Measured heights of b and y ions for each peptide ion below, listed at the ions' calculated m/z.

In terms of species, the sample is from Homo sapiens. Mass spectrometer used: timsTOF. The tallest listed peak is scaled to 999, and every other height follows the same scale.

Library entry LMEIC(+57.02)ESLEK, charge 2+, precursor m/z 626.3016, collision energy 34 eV
245.132/500 = b(2)
276.155/764 = y(2)
374.174/607 = b(3)
605.314/656 = y(5)
765.345/578 = y(6)
878.429/999 = y(7)
1007.471/529 = y(8)
1138.512/362 = y(9)

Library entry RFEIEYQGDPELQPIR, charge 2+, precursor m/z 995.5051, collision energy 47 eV
546.303/813 = b(4)
675.346/847 = b(5)
838.409/880 = b(6)
852.494/406 = y(7)
1138.516/999 = b(9)

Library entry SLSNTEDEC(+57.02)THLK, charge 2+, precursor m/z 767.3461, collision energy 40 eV
260.197/518 = y(2)
397.256/676 = y(3)
498.303/381 = y(4)
503.246/331 = b(5)
632.289/518 = b(6)
658.334/359 = y(5)
787.377/374 = y(6)
876.358/381 = b(8)
902.404/999 = y(7)
1031.446/496 = y(8)
1132.494/295 = y(9)
1246.537/316 = y(10)
1333.569/273 = y(11)

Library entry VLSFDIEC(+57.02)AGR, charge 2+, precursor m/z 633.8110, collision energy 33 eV
213.160/200 = b(2)
300.192/803 = b(3)
303.178/599 = y(3)
463.208/285 = y(4)
562.287/327 = b(5)
592.251/723 = y(5)
705.335/298 = y(6)
804.414/238 = b(7)
820.362/999 = y(7)
967.430/280 = y(8)
1054.462/582 = y(9)
1167.546/183 = y(10)

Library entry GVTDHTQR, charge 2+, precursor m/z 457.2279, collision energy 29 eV
258.145/588 = b(3)
404.225/999 = y(3)
510.231/429 = b(5)
541.284/605 = y(4)
611.278/159 = b(6)
656.311/511 = y(5)
739.337/223 = b(7)
757.359/852 = y(6)

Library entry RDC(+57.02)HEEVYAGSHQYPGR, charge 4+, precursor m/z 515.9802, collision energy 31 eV
272.135/262 = b(2)
285.116/480 = b(4)(2+)
329.193/275 = y(3)
349.637/484 = b(5)(2+)
379.191/563 = y(6)(2+)
414.159/999 = b(6)(2+)
422.707/563 = y(7)(2+)
432.166/358 = b(3)
451.217/432 = y(8)(2+)
463.693/384 = b(7)(2+)
486.736/445 = y(9)(2+)
492.257/410 = y(4)
545.225/432 = b(8)(2+)
568.268/676 = y(10)(2+)
569.225/196 = b(4)
580.743/358 = b(9)(2+)
609.254/445 = b(10)(2+)
617.802/436 = y(11)(2+)
620.315/476 = y(5)
652.770/406 = b(11)(2+)
682.323/371 = y(12)(2+)
698.267/319 = b(5)
721.299/284 = b(12)(2+)
746.844/262 = y(13)(2+)
757.374/353 = y(6)
827.310/284 = b(6)
844.406/96 = y(7)
901.427/349 = y(8)
926.378/52 = b(7)
972.465/323 = y(9)
1135.528/92 = y(10)

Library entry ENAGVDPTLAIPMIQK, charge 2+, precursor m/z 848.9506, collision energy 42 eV
244.093/668 = b(2)
388.255/401 = y(3)
616.349/999 = y(5)
729.433/229 = y(6)
800.470/375 = y(7)
913.554/146 = y(8)
1111.654/503 = y(10)
1226.681/64 = y(11)
1382.771/242 = y(13)

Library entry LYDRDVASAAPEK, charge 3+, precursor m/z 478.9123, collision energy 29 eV
276.155/840 = y(2)
373.208/601 = y(3)
381.693/806 = b(6)(2+)
444.245/760 = y(4)
515.282/511 = y(5)
579.791/601 = y(11)(2+)
580.291/999 = b(11)(2+)
602.314/693 = y(6)
661.323/465 = y(12)(2+)
663.310/238 = b(5)
673.352/601 = y(7)
762.378/624 = b(6)
920.447/885 = b(8)

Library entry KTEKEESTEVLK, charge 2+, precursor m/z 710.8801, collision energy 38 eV
260.197/666 = y(2)
359.193/450 = b(3)
359.265/826 = y(3)
487.287/438 = b(4)
488.308/308 = y(4)
589.356/290 = y(5)
616.330/641 = b(5)
676.388/777 = y(6)
745.373/561 = b(6)
805.430/462 = y(7)
832.405/308 = b(7)
933.452/524 = b(8)
934.473/574 = y(8)
1062.495/586 = b(9)
1062.568/401 = y(9)
1161.563/999 = b(10)
1191.610/567 = y(10)
1274.647/333 = b(11)
1292.658/240 = y(11)

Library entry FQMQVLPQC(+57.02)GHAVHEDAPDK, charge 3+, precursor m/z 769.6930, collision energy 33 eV
276.134/999 = b(2)
359.193/549 = y(3)
407.175/533 = b(3)
430.230/674 = y(4)
535.233/708 = b(4)
545.257/325 = y(5)
634.302/716 = b(5)
674.299/849 = y(6)
747.386/466 = b(6)
780.847/833 = y(14)(2+)
811.358/516 = y(7)
837.389/699 = y(15)(2+)
881.911/491 = b(15)(2+)
886.923/966 = y(16)(2+)
950.952/616 = y(17)(2+)
1016.472/774 = y(18)(2+)